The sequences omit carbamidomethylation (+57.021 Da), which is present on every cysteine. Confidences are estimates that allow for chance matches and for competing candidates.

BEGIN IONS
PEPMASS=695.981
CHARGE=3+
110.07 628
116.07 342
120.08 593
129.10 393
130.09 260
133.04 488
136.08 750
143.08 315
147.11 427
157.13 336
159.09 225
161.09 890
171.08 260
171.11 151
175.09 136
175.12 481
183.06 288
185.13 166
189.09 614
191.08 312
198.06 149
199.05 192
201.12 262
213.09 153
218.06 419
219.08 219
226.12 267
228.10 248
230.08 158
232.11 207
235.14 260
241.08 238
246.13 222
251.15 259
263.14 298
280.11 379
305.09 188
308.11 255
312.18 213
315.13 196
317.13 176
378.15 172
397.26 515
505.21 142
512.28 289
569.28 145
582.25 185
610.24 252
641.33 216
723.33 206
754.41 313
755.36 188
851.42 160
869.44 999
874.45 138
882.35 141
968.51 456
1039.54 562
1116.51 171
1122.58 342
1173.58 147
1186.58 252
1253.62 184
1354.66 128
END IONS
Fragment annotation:
- y1, 147.11
- y3, 397.26
- y4, 512.28
- y5, 641.33
- y6, 754.41
- y7, 869.44
- y8, 968.51
- y9, 1039.54
- y10, 1186.58
- b2, 189.09
- b5, 505.21
- y1-H2O, 129.10
- y1-NH3, 130.09
- y7-H2O, 851.42
- y10-CH4SO, 1122.58
- y11-CH4SO, 1253.62
- y12-CH4SO, 1354.66
- b2-H2O, 171.08
- b3-H2O, 228.10
- b8-H2O, 882.35
- a2, 161.09
- AV internal, 171.11
- M[+15.9949]A-CO internal, 191.08
- GC internal, 218.06
- M[+15.9949]A internal, 219.08
- HL internal, 251.15
- SGC internal, 305.09
- GCV internal, 317.13
- H immonium, 110.07
- C(cam) immonium, 133.04
- Y immonium, 136.08
Ranking:
  TSGCVYTMM[+15.9949]AVDLEDHLK (confidence 95%)
Modifications: oxidation on M9
Chemical formula: C87H140N22O31S3
Monoisotopic mass: 2084.9217 Da
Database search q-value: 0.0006
Protein: E3 ubiquitin-protein ligase (LOC118264759, A0A2H1VK71)
Taxon: Spodoptera frugiperda
Precursor neutral mass: 2084.921 Da
Residues whose order the peaks leave open: T1-S2, G3-V5, Y6-M8, H16-L17

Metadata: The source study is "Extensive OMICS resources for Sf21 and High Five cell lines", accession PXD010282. The study's record names Spodoptera frugiperda and Trichoplusia ni. Sample conditions: strain: Sf21; material: cells; extract: tryptic peptides, high pH reversed-phase prefractionated; method: MaxQuant Andromeda peak list, HCD FTMS. The peptides come from proteins digested with trypsin. Multiply charged fragments may be listed at their singly charged m/z, since the data were charge-deconvoluted.